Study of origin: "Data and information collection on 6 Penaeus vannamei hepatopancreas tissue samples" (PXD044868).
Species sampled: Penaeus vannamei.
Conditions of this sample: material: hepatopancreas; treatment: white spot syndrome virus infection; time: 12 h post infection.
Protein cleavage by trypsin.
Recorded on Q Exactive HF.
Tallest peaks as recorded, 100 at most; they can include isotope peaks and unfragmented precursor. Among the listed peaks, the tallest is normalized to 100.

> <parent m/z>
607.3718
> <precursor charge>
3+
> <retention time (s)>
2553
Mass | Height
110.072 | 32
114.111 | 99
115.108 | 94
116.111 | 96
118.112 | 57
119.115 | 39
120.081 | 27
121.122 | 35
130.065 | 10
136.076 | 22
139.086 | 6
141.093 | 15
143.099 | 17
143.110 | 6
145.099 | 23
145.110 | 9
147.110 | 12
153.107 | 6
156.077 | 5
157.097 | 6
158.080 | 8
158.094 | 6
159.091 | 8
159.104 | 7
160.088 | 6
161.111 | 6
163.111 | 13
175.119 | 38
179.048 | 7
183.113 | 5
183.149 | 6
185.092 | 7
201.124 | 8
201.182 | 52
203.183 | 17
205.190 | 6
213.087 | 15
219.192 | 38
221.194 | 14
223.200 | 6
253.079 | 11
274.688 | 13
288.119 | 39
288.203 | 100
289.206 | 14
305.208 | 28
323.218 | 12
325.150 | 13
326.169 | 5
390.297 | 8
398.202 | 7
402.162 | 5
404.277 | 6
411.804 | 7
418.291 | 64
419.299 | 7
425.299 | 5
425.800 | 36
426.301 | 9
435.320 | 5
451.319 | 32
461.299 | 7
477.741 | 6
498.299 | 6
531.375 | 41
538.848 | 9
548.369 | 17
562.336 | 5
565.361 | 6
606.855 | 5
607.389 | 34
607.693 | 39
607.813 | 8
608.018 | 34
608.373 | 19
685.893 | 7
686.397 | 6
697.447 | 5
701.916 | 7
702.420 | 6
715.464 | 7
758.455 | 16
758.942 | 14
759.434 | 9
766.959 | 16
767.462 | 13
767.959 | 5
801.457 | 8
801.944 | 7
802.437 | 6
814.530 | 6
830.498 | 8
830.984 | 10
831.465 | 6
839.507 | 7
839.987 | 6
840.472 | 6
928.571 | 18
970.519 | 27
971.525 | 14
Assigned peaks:
ion	m/z
y2	288.203
reporter ion	114.111
reporter ion	116.111
reporter ion	115.108
b1	418.291
reporter ion	118.112
reporter ion	119.115
y1	175.119
b2 2+	425.800
reporter ion	121.122
y8	970.519
b8-NH3 2+	758.455
b8 2+	766.959
y2 13C	289.206
y8 13C	971.525
b8 2+ 13C	767.462
b2 2+ 13C	426.301
b4 2+	538.848
a1	390.297
y9 2+	701.916
b1 13C	419.299
y1-NH3	158.094
y9 2+ 13C	702.420
int(PEV)	326.169
b8 2+ 13C2	767.959
Interpretation: (itraq8)-LK(itraq8)PEVLEDLR, highly likely
Molecular formula: C68[13C]14H142N20[15N]2O23; Share of listed intensity explained: 46%; Backbone bonds with an ion: 5 of 9; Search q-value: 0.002; Source protein: Putative Ca2+ sensor (C7M84_016142, A0A423SNS5); Residues: 8-17; Order not shown by the fragments: P3-E4, V5-D8